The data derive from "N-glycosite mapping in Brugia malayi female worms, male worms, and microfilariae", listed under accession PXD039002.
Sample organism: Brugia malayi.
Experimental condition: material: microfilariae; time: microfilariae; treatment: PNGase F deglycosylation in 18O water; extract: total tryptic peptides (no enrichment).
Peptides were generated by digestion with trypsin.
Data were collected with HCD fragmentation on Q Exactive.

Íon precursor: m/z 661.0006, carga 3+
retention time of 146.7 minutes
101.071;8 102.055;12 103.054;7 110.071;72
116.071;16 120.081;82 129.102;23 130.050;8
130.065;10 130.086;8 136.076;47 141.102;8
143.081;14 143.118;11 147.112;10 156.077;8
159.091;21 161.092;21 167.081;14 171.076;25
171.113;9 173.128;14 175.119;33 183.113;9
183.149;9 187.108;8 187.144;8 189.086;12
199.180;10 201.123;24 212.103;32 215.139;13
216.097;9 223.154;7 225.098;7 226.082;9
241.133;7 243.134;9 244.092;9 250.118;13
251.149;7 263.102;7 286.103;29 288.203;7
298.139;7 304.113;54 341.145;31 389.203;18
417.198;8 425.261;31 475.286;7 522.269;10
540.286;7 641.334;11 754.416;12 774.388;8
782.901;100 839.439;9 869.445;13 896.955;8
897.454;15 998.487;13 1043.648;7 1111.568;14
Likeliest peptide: TSDIPNELLEDITDHIR, probability 99%
Formula: C84H137N23O32
Monoisotopic mass: 1979.9800 Da
Error: -0.0 ppm
Backbone bonds with an ion: 12 of 16
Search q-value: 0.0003
From protein: E3 UFM1-protein ligase 1 homolog (bma-ufl-1, A0A0K0J465)
Position in protein: 438-454
Species: Brugia malayi
Neutral mass: 1979.980 Da
Order not fixed by the main ion series: T1-S2, P5-L8
Interpreted peaks: 102.06 imm. E, 110.07 imm. H, 161.09 a2, 171.08 b2-H2O, 175.12 y1, 187.14 internal-IT-CO, 189.09 b2, 212.10 internal-PN, 215.14 internal-IT, 216.10 internal-NE-CO, 223.15 internal-HI-CO, 226.08 internal-NE-H2O, 243.13 internal-EL, 244.09 internal-NE, 251.15 internal-HI, 286.10 b3-H2O, 288.20 y2, 304.11 b3, 341.15 internal-PNE, 389.20 a4, 417.20 b4, 425.26 y3, 540.29 y4, 641.33 y5, 754.42 y6, 774.39 y13-NH3²⁺, 782.90 y13²⁺, 839.44 y14²⁺, 869.45 y7, 896.96 y15²⁺, 897.45 y15²⁺+i, 998.49 y8, 1111.57 y9